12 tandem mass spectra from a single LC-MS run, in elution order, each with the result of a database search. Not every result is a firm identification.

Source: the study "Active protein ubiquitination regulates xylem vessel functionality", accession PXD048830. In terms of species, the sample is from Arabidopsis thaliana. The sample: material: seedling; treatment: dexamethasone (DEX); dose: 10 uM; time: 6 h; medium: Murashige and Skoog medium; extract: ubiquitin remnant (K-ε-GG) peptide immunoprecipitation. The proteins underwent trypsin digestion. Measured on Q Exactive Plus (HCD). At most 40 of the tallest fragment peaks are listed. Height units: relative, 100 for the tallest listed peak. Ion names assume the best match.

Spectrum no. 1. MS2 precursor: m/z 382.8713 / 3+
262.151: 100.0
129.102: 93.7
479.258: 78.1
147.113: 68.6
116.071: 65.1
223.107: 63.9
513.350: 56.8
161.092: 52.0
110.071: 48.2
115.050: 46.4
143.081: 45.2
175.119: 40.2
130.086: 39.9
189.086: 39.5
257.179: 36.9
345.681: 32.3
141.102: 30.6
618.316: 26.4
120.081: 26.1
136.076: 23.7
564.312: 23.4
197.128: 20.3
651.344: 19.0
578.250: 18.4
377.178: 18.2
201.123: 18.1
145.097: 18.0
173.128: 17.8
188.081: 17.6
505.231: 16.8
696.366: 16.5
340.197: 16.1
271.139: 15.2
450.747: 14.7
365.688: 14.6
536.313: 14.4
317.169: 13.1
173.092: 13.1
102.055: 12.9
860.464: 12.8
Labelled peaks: 175.119 y1, 262.151 y2, 377.178 y3, 505.231 y4, 618.316 y5, 860.464 y6, 479.258 y7++, 189.086 b2, 161.092 a2, 696.366 PK(gg)LQD internal
First choice: STPK(gg)LQDSR via the M+1 peak
Assignment confidence: 99%

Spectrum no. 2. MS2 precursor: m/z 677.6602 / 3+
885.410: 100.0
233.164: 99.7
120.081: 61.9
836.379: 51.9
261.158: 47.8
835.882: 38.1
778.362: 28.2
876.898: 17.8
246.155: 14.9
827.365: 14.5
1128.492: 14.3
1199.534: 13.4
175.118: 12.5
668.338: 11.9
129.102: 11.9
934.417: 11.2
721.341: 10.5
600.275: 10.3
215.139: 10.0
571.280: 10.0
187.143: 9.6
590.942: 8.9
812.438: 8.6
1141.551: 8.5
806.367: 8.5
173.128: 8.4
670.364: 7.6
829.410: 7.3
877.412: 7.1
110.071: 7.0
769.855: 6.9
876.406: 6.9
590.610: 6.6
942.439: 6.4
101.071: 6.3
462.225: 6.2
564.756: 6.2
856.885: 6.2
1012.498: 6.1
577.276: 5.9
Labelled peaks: 175.118 y1, 246.155 y2, 462.225 y4, 806.367 y7, 934.417 y8, 1128.492 y10, 564.756 y10++, 1199.534 y11, 600.275 y11++, 721.341 y12++, 778.362 y13++, 835.882 y14++, 885.410 y15++, 590.610 y15+++, 261.158 b2, 769.855 y13-NH3++, 827.365 y14-NH3++, 876.406 y15-H2O++, 876.898 y15-NH3++, 571.280 b5-H2O, 668.338 b11-H2O++, 233.164 a2, 101.071 imm Q, 110.071 imm H, 120.081 imm F, 590.942 y15+++ 13C, 836.379 y14++ 13C
First choice: FIVDNK(gg)AGHQENTSEAR via the M+1 peak
Assignment confidence: 99%

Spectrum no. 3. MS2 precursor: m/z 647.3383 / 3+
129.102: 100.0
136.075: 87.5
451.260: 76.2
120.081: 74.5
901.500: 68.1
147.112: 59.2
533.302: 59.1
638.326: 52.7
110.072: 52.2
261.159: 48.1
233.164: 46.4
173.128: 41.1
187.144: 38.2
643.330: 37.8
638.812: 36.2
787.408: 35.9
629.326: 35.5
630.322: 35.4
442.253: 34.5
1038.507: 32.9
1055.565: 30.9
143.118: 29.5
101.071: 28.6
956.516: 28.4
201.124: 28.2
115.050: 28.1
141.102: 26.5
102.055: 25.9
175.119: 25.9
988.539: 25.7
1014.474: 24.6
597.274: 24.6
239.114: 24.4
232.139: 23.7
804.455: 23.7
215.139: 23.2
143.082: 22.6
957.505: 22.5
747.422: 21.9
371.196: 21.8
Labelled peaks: 175.119 y1, 533.302 y5, 747.422 y7, 804.455 y8, 901.500 y9, 451.260 y9++, 988.539 y10, 1038.507 b8, 442.253 y9-H2O++, 638.812 b11-NH3++, 101.071 imm Q, 110.072 imm H
First choice: K(gg)NQIHDTSPGTLTGSIR via the M+1 peak
Assignment confidence: 90%

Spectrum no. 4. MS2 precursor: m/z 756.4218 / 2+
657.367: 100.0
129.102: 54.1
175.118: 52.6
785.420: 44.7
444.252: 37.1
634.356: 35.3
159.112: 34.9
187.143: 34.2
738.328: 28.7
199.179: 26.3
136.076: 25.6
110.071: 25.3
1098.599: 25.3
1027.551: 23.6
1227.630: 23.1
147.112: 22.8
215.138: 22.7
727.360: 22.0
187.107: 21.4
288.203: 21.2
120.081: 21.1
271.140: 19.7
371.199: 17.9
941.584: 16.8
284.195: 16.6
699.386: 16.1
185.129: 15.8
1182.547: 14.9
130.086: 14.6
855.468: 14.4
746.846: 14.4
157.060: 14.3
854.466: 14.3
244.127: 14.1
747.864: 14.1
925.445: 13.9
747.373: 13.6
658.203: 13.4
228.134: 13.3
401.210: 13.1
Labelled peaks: 175.118 y1, 288.203 y2, 657.367 y6, 785.420 y7, 1027.551 y8, 1098.599 y9, 1227.630 y10, 699.386 y12++, 284.195 b3, 854.466 b7, 855.468 b7 13C
First choice: IGIEAK(gg)QPNSAIR via the M+1 peak
Assignment confidence: 99%

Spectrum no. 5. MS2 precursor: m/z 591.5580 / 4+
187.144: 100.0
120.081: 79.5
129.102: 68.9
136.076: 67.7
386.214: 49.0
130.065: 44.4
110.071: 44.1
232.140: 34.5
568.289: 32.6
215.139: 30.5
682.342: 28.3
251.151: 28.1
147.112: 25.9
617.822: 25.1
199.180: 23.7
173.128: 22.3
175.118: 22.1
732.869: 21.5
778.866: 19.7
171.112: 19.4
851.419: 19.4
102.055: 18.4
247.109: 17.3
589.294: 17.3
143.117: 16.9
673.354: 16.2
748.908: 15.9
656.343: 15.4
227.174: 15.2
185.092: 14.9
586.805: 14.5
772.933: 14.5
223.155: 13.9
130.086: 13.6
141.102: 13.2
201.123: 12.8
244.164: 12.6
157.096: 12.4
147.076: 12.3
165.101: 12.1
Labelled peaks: 175.118 y1, 232.140 y2, 386.214 y4, 568.289 y10++, 617.822 y11++, 682.342 y12++, 732.869 y13++, 251.151 b2, 656.343 b5, 223.155 a2, 586.805 prec-H2O++++, 102.055 imm E, 110.071 imm H, 136.076 imm Y
First choice: HILYEK(gg)TEVTDYELKPGGR via the M+1 peak
Assignment confidence: 99%

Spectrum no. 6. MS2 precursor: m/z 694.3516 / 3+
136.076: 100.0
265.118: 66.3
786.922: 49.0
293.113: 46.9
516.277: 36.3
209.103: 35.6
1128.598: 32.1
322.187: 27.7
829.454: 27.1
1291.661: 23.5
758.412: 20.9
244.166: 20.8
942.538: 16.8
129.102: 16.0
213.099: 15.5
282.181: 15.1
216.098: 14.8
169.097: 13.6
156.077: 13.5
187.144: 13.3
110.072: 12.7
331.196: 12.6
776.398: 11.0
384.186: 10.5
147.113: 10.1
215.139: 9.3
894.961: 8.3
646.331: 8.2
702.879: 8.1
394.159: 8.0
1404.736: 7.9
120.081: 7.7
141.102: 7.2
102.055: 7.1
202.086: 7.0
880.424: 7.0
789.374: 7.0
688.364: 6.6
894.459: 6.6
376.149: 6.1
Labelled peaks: 147.113 y1, 244.166 y2, 331.196 y3, 516.277 y5, 758.412 y6, 829.454 y7, 942.538 y8, 1128.598 y10, 1291.661 y11, 646.331 y11++, 1404.736 y12, 702.879 y12++, 786.922 y14++, 894.459 y16++, 293.113 b2, 394.159 b3, 789.374 b7, 129.102 y1-H2O, 376.149 b3-H2O, 265.118 a2, 141.102 PA-CO internal, 169.097 PA internal, 216.098 TN internal, 282.181 PAL internal, 384.186 TNPA internal, 102.055 imm E, 136.076 imm Y, 894.961 y16++ 13C
First choice: YETNPALYGELAK(gg)GQSPK via the M+1 peak
Assignment confidence: 99%

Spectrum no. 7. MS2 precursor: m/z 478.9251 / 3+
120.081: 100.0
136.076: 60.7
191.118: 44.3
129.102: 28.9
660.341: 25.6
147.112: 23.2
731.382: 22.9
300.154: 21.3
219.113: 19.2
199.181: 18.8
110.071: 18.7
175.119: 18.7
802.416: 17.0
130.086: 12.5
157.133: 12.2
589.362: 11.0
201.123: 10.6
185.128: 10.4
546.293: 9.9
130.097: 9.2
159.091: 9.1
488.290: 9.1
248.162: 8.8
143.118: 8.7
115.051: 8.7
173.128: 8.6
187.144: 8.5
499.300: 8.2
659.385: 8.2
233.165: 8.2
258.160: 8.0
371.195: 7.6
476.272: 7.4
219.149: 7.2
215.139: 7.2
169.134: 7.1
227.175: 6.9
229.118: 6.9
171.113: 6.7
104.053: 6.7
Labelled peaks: 175.119 y1, 488.290 y3, 660.341 y5, 731.382 y6, 802.416 y7, 219.113 b2, 191.118 a2, 300.154 LAD internal, 371.195 ADLA internal, 120.081 imm F
First choice: AFLADLAAGDAK(gg)R via the M+2 peak
Assignment confidence: 99%

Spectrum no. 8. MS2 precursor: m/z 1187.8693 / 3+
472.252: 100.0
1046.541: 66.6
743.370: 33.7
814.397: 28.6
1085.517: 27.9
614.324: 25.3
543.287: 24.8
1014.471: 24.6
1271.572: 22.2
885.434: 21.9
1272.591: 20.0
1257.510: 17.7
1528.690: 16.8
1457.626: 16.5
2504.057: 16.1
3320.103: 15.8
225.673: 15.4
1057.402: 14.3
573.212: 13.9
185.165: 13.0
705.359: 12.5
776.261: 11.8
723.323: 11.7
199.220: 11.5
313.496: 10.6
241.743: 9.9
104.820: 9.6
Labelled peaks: 472.252 y4, 543.287 y5, 614.324 y6, 743.370 y7, 814.397 y8, 885.434 y9, 1014.471 y10, 1085.517 y11, 1271.572 y13, 1457.626 y15, 1528.690 y16, 1257.510 y25++, 705.359 b6, 1046.541 b8, 185.165 a2
First choice: VIDTFEK(gg)VPEEEEGEGEAGEGEAEAAEAAPAER via the M+2 peak
Assignment confidence: 90%
Protein: Proteasome subunit alpha type-1-A (PAF1, P34066); Species: Arabidopsis thaliana

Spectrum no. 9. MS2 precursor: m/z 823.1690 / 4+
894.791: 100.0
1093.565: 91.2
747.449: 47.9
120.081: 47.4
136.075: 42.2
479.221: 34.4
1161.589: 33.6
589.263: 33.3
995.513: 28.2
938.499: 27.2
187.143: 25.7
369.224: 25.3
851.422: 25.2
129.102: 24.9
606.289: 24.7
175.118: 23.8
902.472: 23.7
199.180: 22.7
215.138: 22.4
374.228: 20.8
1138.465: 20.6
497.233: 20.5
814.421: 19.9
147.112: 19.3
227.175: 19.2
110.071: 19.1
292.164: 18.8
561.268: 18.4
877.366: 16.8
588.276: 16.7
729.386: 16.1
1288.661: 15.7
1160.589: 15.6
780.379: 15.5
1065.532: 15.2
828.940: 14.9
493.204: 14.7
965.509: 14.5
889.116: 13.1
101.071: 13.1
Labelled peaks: 175.118 y1, 369.224 y3, 747.449 y7, 374.228 y7++, 828.940 y14++, 902.472 y15++, 995.513 y17++, 1093.565 y19++, 729.386 y19+++, 814.421 y22+++, 894.791 y25+++, 493.204 b5, 606.289 b6, 588.276 b6-H2O, 589.263 b6-NH3, 497.233 PSGPSA internal, 101.071 imm Q, 110.071 imm H, 120.081 imm F, 136.075 imm Y
First choice: ASNYGLPSGPSAPVDAFSSIDHK(gg)QPPLAPPR via the M+2 peak
Assignment confidence: 90%

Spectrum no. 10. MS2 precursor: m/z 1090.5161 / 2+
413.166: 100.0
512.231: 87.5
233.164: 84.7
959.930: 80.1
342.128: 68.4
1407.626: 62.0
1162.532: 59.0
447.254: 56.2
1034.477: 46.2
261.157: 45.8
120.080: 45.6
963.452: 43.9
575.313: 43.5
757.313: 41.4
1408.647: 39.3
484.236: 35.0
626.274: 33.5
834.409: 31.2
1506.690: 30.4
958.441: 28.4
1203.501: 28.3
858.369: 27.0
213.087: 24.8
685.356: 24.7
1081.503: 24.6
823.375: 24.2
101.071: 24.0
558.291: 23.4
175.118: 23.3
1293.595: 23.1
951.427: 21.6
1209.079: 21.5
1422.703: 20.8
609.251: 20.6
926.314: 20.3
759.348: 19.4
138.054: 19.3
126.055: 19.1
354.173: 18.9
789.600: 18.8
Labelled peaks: 447.254 y3, 575.313 y4, 834.409 y6, 963.452 y7, 1034.477 y8, 1162.532 y10, 1293.595 y11, 1407.626 y12, 1506.690 y13, 959.930 y17++, 261.157 b2, 558.291 y4-NH3, 685.356 y5-H2O, 951.427 y17-NH3++, 233.164 a2, 1081.503 prec-NH3++, 213.087 PD internal, 342.128 PDE internal, 413.166 PDEA internal, 512.231 PDEAV internal, 626.274 PDEAVN internal, 101.071 imm Q, 120.080 imm F
First choice: FIPDEAVNMGAAEMQQK(gg)SV via the M+1 peak
Assignment confidence: 99%
Protein: Sugar transport protein 4 (STP4, Q39228); Species: Arabidopsis thaliana

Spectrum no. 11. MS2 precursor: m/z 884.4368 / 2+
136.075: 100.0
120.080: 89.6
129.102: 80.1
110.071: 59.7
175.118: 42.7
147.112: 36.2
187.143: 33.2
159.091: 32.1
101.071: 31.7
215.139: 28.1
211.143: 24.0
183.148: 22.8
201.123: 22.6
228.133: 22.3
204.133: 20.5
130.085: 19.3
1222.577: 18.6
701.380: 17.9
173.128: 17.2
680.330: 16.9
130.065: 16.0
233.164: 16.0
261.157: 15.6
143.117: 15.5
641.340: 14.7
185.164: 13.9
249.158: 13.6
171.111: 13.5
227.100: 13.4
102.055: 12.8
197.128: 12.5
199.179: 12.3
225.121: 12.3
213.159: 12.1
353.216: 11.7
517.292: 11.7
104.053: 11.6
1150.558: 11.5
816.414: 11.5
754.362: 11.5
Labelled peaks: 147.112 y1, 204.133 y2, 701.380 y7, 1222.577 y11, 680.330 y12++, 261.157 b2, 129.102 y1-H2O, 130.085 y1-NH3, 233.164 a2, 102.055 imm E, 104.053 imm M, 110.071 imm H, 120.080 imm F, 159.091 imm W
First choice: IFFHGWFMGPLTEGK via the M+1 peak
Assignment confidence: 75%

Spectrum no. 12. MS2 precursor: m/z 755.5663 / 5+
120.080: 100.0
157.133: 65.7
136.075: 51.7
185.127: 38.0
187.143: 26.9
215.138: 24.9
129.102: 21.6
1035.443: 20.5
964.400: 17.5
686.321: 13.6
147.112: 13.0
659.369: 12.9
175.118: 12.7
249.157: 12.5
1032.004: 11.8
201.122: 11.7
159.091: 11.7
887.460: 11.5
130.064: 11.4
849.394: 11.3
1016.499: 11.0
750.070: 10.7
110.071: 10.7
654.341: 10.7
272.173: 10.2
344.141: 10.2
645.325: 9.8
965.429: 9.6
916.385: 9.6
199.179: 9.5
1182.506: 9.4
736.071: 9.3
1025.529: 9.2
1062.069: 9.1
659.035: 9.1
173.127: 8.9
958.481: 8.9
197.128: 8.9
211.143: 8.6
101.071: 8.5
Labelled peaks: 147.112 y1, 686.321 y6, 849.394 y7, 964.400 y8, 1035.443 y9, 1182.506 y10, 185.127 b2, 129.102 y1-H2O, 157.133 a2, 197.128 PV internal, 211.143 PL internal, 344.141 LDD internal, 110.071 imm H, 120.080 imm F, 136.075 imm Y
First choice: ALLDDPVFRPLVEK(gg)YAADEDAFFADYAEAHMK via the M+2 peak
Assignment confidence: 60%